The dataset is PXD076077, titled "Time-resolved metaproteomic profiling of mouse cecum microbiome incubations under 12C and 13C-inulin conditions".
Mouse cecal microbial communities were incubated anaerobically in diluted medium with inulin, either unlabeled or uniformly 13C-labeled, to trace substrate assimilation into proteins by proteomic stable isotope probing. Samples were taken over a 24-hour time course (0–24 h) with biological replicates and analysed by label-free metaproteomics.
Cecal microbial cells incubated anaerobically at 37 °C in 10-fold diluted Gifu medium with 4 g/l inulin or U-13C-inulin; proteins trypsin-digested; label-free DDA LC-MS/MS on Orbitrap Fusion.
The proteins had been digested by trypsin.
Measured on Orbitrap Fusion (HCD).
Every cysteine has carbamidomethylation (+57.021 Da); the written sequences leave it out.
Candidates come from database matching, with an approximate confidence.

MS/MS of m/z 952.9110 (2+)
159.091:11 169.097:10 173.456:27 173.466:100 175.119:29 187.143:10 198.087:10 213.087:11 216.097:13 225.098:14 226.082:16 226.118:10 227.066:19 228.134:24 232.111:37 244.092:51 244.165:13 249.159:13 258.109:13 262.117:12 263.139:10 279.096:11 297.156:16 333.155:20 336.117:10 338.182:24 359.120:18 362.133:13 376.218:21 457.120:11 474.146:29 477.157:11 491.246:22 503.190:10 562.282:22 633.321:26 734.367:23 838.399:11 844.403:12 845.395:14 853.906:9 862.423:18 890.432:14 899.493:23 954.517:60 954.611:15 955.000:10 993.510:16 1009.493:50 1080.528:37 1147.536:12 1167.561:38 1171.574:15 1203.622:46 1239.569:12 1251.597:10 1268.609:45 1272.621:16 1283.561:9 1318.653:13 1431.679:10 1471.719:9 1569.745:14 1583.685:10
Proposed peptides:
- DQDDYTSAFQTAADQTK (high, 99%)
Molecular formula: C79H117N21O34 | Matched intensity: 38% | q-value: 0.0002 | Precursor neutral mass: 1903.807 Da
Matched peaks:
159.091 11 ?
169.097 10 ?
173.456 27 ?
173.466 100 ?
175.119 29 ?
187.143 10 ?
198.087 10 ?
213.087 11 ?
216.097 13 a2
225.098 14 ?
226.082 16 b2-H2O
226.118 10 ?
227.066 19 b2-NH3
228.134 24 ?
232.111 37 ?
244.092 51 b2
244.165 13 ?
249.159 13 ?
258.109 13 int. AAD
262.117 12 ?
263.139 10 ?
279.096 11 ?
297.156 16 ?
333.155 20 ?
336.117 10 ?
338.182 24 ?
359.120 18 b3
362.133 13 ?
376.218 21 y3
457.120 11 b4-NH3
474.146 29 b4
477.157 11 ?
491.246 22 y4
503.190 10 ?
562.282 22 y5
633.321 26 y6
734.367 23 y7
838.399 11 ?
844.403 12 ?
845.395 14 y8-NH3
853.906 9 ?
862.423 18 y8
890.432 14 ?
899.493 23 ?
954.517 60 ?
954.611 15 ?
955.000 10 ?
993.510 16 ?
1009.493 50 y9
1080.528 37 y10
1147.536 12 ?
1167.561 38 y11
1171.574 15 ?
1203.622 46 ?
1239.569 12 ?
1251.597 10 ?
1268.609 45 y12
1272.621 16 ?
1283.561 9 ?
1318.653 13 ?
1431.679 10 y13
1471.719 9 ?
1569.745 14 ?
1583.685 10 ?